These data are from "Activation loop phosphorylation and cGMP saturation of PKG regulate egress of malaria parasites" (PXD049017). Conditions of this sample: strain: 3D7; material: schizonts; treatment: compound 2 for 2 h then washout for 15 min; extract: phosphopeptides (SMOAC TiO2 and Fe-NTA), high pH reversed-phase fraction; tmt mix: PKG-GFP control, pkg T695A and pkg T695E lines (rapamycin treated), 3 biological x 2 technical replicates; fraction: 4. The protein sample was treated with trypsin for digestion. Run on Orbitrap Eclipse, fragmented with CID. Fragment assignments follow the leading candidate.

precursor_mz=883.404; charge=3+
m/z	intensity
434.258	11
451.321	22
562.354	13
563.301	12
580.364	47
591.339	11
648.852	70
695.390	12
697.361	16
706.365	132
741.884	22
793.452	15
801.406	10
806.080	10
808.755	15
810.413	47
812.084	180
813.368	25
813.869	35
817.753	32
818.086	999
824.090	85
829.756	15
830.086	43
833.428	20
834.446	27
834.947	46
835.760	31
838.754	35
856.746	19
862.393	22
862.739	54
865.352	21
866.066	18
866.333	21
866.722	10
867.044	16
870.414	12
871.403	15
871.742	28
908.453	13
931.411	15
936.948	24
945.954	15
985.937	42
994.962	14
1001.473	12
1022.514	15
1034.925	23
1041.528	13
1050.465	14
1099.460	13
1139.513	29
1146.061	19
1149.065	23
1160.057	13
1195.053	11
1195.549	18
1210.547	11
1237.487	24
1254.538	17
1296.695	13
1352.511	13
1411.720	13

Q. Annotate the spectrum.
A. 451.321 (y1); 580.364 (y2); 695.390 (y3); 862.393 (y4); 1237.487 (y7); 1352.511 (y8); 434.258 (b1); 563.301 (b2); 591.339 (b5^2+); 1296.695 (b6); 648.852 (b6^2+); 1411.720 (b7); 706.365 (b7^2+); 741.884 (b8^2+); 810.413 (b9^2+); 1034.925 (b12^2+); 562.354 (y2-H2O); 931.411 (y5-H3PO4); 1139.513 (y7-H3PO4); 1254.538 (y8-H3PO4); 697.361 (b7-H2O^2+); 801.406 (b9-H2O^2+); 985.937 (b12-H3PO4^2+); 1050.465 (b13-H3PO4^2+)

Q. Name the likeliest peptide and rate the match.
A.
1. (+304.21)-EEGK(+304.21)EDDAHS(+79.97)S(+79.97)DEK(+304.21), probability 99%

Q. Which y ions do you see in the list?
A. y1, y2, y3, y4, y7 and y8.

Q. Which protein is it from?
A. Protein transport protein SEC7, putative (PF3D7_1442900, Q8IL42), residues 3366 to 3379.